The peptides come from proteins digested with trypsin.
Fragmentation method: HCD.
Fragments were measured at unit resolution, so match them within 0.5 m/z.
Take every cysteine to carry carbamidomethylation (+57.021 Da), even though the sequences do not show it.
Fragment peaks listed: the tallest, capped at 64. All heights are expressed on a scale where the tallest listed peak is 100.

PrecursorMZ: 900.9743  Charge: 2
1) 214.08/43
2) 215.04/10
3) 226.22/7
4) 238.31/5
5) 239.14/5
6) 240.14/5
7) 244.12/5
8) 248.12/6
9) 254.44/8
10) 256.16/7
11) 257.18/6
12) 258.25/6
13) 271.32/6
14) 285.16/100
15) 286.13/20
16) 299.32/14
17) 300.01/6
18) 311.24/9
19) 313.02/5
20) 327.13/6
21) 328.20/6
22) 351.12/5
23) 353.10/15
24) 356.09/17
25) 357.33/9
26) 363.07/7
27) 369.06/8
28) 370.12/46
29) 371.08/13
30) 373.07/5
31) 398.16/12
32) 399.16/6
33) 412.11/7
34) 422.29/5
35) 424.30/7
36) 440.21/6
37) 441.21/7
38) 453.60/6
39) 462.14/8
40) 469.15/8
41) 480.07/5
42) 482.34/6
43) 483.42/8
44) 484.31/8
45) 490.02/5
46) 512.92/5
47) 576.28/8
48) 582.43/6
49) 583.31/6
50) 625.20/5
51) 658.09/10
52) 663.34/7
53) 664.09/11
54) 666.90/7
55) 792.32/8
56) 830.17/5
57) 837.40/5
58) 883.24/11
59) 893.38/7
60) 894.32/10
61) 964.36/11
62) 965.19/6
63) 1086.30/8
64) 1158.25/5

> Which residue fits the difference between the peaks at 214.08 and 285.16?
A residue mass of 71.04, that of alanine (A), matches the observed gap of 71.08.

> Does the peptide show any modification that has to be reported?
No, nothing to report.

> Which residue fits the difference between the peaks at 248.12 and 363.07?
A gap of 114.95 fits aspartate (D), residue mass 115.03.

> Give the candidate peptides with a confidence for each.
VNAIAPGTIATESNVDTK [99%]

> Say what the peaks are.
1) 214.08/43 b2+
2) 215.04/10 unassigned
3) 226.22/7 unassigned
4) 238.31/5 unassigned
5) 239.14/5 unassigned
6) 240.14/5 unassigned
7) 244.12/5 unassigned
8) 248.12/6 y2+
9) 254.44/8 unassigned
10) 256.16/7 unassigned
11) 257.18/6 unassigned
12) 258.25/6 unassigned
13) 271.32/6 unassigned
14) 285.16/100 b3+
15) 286.13/20 unassigned
16) 299.32/14 unassigned
17) 300.01/6 unassigned
18) 311.24/9 unassigned
19) 313.02/5 unassigned
20) 327.13/6 unassigned
21) 328.20/6 unassigned
22) 351.12/5 unassigned
23) 353.10/15 unassigned
24) 356.09/17 unassigned
25) 357.33/9 unassigned
26) 363.07/7 y3+
27) 369.06/8 unassigned
28) 370.12/46 a4+
29) 371.08/13 unassigned
30) 373.07/5 unassigned
31) 398.16/12 b4+
32) 399.16/6 unassigned
33) 412.11/7 unassigned
34) 422.29/5 unassigned
35) 424.30/7 unassigned
36) 440.21/6 unassigned
37) 441.21/7 a5+
38) 453.60/6 unassigned
39) 462.14/8 y4+
40) 469.15/8 b5+
41) 480.07/5 unassigned
42) 482.34/6 unassigned
43) 483.42/8 unassigned
44) 484.31/8 unassigned
45) 490.02/5 unassigned
46) 512.92/5 unassigned
47) 576.28/8 y5+
48) 582.43/6 unassigned
49) 583.31/6 unassigned
50) 625.20/5 unassigned
51) 658.09/10 unassigned
52) 663.34/7 y6+
53) 664.09/11 unassigned
54) 666.90/7 y13++
55) 792.32/8 y7+
56) 830.17/5 unassigned
57) 837.40/5 b9+
58) 883.24/11 unassigned
59) 893.38/7 y8+
60) 894.32/10 unassigned
61) 964.36/11 y9+
62) 965.19/6 y9+ 13C
63) 1086.30/8 unassigned
64) 1158.25/5 unassigned

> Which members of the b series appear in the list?
b2, b3, b4, b5 and b9.

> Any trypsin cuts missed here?
No, none.

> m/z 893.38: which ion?
m/z 893.38, ion y8+, the last 8 residues (TESNVDTK), charge 1+.